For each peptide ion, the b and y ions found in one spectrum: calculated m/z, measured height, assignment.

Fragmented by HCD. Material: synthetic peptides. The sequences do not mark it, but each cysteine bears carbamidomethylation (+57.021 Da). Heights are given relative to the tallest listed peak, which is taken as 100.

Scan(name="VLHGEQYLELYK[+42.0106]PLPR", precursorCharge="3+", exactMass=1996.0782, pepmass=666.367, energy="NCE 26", peakList=[(482.309, 100, "y4"), (815.477, 60, "y6"), (1069.531, 46, "b9"), (827.405, 32, "b7"), (652.414, 31, "y5"), (1057.604, 23, "y8"), (928.561, 22, "y7"), (1182.615, 19, "b10"), (535.269, 14, "b9²⁺"), (940.489, 14, "b8"), (1345.679, 14, "b11"), (272.172, 11, "y2"), (326.711, 10, "y5²⁺"), (408.242, 10, "y6²⁺"), (241.658, 9, "y4²⁺"), (664.341, 9, "b6"), (414.206, 7, "b7²⁺"), (464.784, 7, "y7²⁺"), (470.748, 7, "b8²⁺"), (385.256, 3, "y3"), (591.811, 2, "b10²⁺")])

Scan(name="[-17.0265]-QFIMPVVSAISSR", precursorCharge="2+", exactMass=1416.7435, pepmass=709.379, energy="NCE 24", peakList=[(915.526, 100, "y9"), (372.192, 62, "b3"), (458.267, 59, "y9²⁺"), (620.336, 23, "y6"), (523.787, 21, "y10²⁺"), (719.405, 20, "y7"), (503.232, 14, "b4"), (699.353, 8, "b6"), (349.183, 7, "y3"), (533.304, 5, "y5"), (798.422, 4, "b7"), (818.473, 4, "y8"), (1046.566, 4, "y10"), (462.267, 3, "y4"), (262.151, 2, "y2"), (600.285, 2, "b5")])

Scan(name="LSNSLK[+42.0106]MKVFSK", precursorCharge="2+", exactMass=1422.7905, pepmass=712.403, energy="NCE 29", peakList=[(655.860, 100, "y11²⁺"), (612.344, 84, "y10²⁺"), (909.523, 78, "y7"), (234.145, 50, "y2"), (381.213, 47, "y3"), (739.417, 46, "y6"), (1109.639, 45, "y9"), (201.123, 34, "b2"), (1022.607, 34, "y8"), (1043.592, 33, "b9"), (480.282, 30, "y4"), (608.377, 27, "y5"), (1190.660, 27, "b10"), (555.323, 24, "y9²⁺"), (147.113, 23, "y1"), (1223.682, 19, "y10"), (402.198, 17, "b4"), (685.388, 11, "b6"), (1310.714, 11, "y11"), (315.166, 10, "b3"), (1277.692, 9, "b11"), (511.807, 8, "y8²⁺"), (515.282, 7, "b5"), (944.523, 7, "b8"), (816.428, 6, "b7"), (455.265, 2, "y7²⁺")])

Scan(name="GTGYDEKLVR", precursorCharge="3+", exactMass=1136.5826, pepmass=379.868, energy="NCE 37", peakList=[(387.271, 100, "y3"), (175.119, 72, "y1"), (515.366, 55, "y4"), (759.436, 53, "y6"), (274.187, 48, "y2"), (644.409, 39, "y5"), (159.076, 19, "b2"), (380.222, 12, "y6²⁺"), (258.187, 6, "y4²⁺"), (490.264, 6, "y8²⁺"), (322.708, 5, "y5²⁺"), (461.753, 5, "y7²⁺"), (922.499, 1, "y7")])

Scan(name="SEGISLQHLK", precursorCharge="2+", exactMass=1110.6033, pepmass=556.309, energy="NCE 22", peakList=[(725.430, 100, "y6"), (448.272, 73, "y8²⁺"), (895.536, 63, "y8"), (217.082, 44, "b2"), (274.103, 39, "b3"), (387.187, 22, "b4"), (638.398, 15, "y5"), (525.314, 13, "y4"), (397.256, 11, "y3"), (147.113, 10, "y1"), (512.793, 10, "y9²⁺"), (965.505, 10, "b9"), (838.515, 9, "y7"), (260.197, 8, "y2"), (419.761, 5, "y7²⁺"), (852.421, 5, "b8"), (474.219, 4, "b5"), (363.219, 3, "y6²⁺"), (587.304, 2, "b6"), (715.362, 2, "b7")])

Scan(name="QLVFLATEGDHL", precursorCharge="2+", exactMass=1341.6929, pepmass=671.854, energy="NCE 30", peakList=[(242.150, 100, "b2"), (1002.489, 83, "y9"), (742.337, 62, "y7"), (855.421, 51, "y8"), (671.299, 31, "y6"), (341.218, 25, "b3"), (269.161, 22, "y2"), (441.209, 22, "y4"), (488.287, 15, "b4"), (570.252, 15, "y5"), (1101.557, 14, "y10"), (132.102, 7, "y1"), (384.188, 6, "y3"), (601.371, 6, "b5"), (428.214, 3, "y8²⁺"), (501.748, 1, "y9²⁺"), (1214.642, 1, "y11")])

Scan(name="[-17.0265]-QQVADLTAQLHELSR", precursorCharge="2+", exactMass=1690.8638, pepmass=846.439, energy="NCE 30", peakList=[(339.166, 100, "b3"), (525.230, 87, "b5"), (1054.564, 86, "y9"), (953.516, 66, "y8"), (641.337, 64, "y5"), (410.203, 43, "b4"), (754.421, 41, "y6"), (882.479, 40, "y7"), (504.278, 37, "y4"), (240.098, 35, "b2"), (584.328, 33, "y10²⁺"), (1282.675, 31, "y11"), (1167.648, 28, "y10"), (677.360, 27, "y12²⁺"), (375.235, 23, "y3"), (638.314, 22, "b6"), (262.151, 21, "y2"), (739.362, 20, "b7"), (641.841, 19, "y11²⁺"), (1353.712, 19, "y12"), (527.786, 18, "y9²⁺"), (726.894, 14, "y13²⁺"), (175.119, 10, "y1"), (1317.643, 7, "b12"), (477.262, 6, "y8²⁺"), (1188.601, 6, "b11"), (1051.542, 5, "b10"), (1430.727, 4, "b13"), (441.743, 2, "y7²⁺"), (810.399, 2, "b8"), (1452.781, 2, "y13"), (1517.759, 2, "b14")])

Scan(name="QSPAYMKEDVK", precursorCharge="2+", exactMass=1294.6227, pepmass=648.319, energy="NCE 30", peakList=[(540.773, 100, "y9²⁺"), (1080.539, 98, "y9"), (246.181, 85, "y2"), (147.113, 33, "y1"), (912.450, 32, "y7"), (749.386, 30, "y6"), (216.098, 26, "b2"), (983.487, 19, "y8"), (618.346, 18, "y5"), (584.289, 11, "y10²⁺"), (490.251, 10, "y4"), (1050.456, 10, "b9"), (361.208, 8, "y3"), (935.429, 6, "b8"), (456.728, 5, "y7²⁺"), (1167.571, 5, "y10")])

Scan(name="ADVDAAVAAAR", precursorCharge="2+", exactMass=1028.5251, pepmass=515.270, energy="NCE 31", peakList=[(744.400, 100, "y8"), (558.336, 74, "y6"), (629.373, 63, "y7"), (487.299, 56, "y5"), (388.230, 53, "y4"), (175.119, 48, "y1"), (187.071, 34, "b2"), (286.140, 23, "b3"), (401.167, 20, "b4"), (843.468, 20, "y9"), (317.193, 13, "y3"), (472.204, 13, "b5"), (543.241, 11, "b6"), (958.495, 10, "y10"), (246.156, 7, "y2")])